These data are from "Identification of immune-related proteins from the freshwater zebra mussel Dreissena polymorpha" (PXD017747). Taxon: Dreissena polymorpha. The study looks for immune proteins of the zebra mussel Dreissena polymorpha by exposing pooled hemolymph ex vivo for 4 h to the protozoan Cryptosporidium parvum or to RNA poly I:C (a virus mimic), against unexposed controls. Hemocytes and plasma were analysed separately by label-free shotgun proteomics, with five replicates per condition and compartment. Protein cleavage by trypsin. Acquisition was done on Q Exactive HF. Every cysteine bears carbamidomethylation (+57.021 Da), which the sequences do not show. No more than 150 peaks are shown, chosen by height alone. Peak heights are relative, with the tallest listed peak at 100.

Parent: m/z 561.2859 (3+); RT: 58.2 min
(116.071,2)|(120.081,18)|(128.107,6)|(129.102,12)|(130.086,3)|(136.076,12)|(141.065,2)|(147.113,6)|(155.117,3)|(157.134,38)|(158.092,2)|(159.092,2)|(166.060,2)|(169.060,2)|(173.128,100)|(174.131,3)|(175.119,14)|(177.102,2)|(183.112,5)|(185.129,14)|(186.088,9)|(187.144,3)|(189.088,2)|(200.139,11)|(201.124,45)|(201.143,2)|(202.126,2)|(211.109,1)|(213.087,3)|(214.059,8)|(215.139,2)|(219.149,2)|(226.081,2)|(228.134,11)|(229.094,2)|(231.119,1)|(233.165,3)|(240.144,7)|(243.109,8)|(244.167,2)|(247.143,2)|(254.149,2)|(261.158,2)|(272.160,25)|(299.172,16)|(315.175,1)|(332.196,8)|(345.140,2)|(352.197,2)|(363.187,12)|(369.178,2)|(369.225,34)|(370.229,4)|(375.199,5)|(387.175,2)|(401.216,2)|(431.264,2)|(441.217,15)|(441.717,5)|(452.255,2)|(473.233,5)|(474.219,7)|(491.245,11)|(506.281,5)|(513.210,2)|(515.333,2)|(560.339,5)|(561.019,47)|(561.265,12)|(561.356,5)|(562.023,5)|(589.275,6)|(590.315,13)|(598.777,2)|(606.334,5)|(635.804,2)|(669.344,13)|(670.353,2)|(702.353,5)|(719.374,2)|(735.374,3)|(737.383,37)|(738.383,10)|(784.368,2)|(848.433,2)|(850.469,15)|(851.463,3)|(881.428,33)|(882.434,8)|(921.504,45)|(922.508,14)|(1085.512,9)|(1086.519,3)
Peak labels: immonium F (120.081), immonium Y (136.076), a2 (157.134), y1-NH3 (158.092), y1 (175.119), b2 (185.129), int. GQG (243.109), b3 (299.172), y3-NH3 (352.197), y3 (369.225), y3 iso1 (370.229), y7^2 (441.217), y7^2 iso1 (441.717), b5-NH3 (452.255), y4 (506.281), int. PDYH (513.210), y10-NH3^2 (598.777), y11^2 (635.804), y5 (669.344), y5 iso1 (670.353), y6 (784.368), y7 (881.428), y7 iso1 (882.434), y9 (1085.512), y9 iso1 (1086.519)
Candidate: ALNLGQGFPDYHPPR - 99%
Mods: none
Elemental formula: C77H112N22O21
Explained intensity: 31%
Protein match: Aminotransferase class I/classII large domain-containing protein (DPMN_152896, A0A9D4FMR8)
Location: 31-45
Protein's organism: Dreissena polymorpha
Neutral mass: 1680.836 Da
Order taken from the database: A1-L2, G5-Q6, G7-F8
Further peaks fit a co-eluting peptide: SLAIFVQTDK/2 at m/z 561.31, with y1 (147.113), b2 (201.124), b3 (272.160), y3 (363.187), y4 (491.245), y5 (590.315), y6 (737.383), y7 (850.469), y8 (921.504)